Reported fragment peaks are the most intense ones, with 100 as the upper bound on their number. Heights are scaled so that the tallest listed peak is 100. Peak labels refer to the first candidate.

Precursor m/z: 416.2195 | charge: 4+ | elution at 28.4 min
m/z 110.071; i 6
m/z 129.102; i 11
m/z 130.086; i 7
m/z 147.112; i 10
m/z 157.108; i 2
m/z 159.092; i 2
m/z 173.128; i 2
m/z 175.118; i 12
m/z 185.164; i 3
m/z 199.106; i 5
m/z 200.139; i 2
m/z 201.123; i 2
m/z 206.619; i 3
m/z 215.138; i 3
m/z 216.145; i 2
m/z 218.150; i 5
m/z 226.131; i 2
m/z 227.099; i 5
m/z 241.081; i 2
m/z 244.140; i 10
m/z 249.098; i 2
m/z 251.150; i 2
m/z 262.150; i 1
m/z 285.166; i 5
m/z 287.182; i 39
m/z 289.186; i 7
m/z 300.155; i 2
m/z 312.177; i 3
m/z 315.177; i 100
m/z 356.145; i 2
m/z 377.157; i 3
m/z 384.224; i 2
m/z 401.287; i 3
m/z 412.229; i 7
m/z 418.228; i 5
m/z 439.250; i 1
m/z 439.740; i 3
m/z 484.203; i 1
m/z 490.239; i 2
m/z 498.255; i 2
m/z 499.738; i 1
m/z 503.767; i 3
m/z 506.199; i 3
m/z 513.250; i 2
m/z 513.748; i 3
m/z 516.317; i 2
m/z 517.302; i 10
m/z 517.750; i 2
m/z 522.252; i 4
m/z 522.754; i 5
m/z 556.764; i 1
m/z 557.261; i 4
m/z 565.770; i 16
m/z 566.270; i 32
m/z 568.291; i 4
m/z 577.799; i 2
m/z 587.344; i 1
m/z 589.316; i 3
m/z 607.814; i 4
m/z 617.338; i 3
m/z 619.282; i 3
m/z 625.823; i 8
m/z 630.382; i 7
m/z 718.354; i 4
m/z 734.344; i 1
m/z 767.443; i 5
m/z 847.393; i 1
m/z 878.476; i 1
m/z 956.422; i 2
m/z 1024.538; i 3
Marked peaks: 110.071 imm(H), 129.102 y1-H2O, 130.086 y1-NH3, 147.112 y1, 200.139 y2-H2O, 201.123 y2-NH3, 206.619 b4^2, 216.145 a2, 218.150 y2, 226.131 b2-H2O, 244.140 b2, 251.150 int. HL, 287.182 a3, 289.186 y3, 300.155 int. VEA, 315.177 b3, 356.145 int. PEE, 384.224 y7^2, 412.229 b4, 418.228 y4, 439.250 y8-H2O^2, 439.740 y8-NH3^2, 484.203 int. PEEQ, 503.767 y9-H2O^2, 517.302 y5, 568.291 y10-H2O^2, 625.823 y11^2, 630.382 y6, 734.344 int. PEEQHL, 767.443 y7, 878.476 y8-NH3, 1024.538 y9
Best hit: RSAPPEEQHLVEAAK (99%)
Modified residues: none
Monoisotopic mass: 1660.8533 Da
Explained intensity: 64%
Cleavages seen: 11 of 14
Protein: Inactive peptidyl-prolyl cis-trans isomerase FKBP6 (FKBP6, O75344)
Residues the ladder does not order: R1-S2, P5-E6, E7-Q8

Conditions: This sample is of Homo sapiens origin. The digesting enzyme was trypsin. Peptide fragmentation: HCD.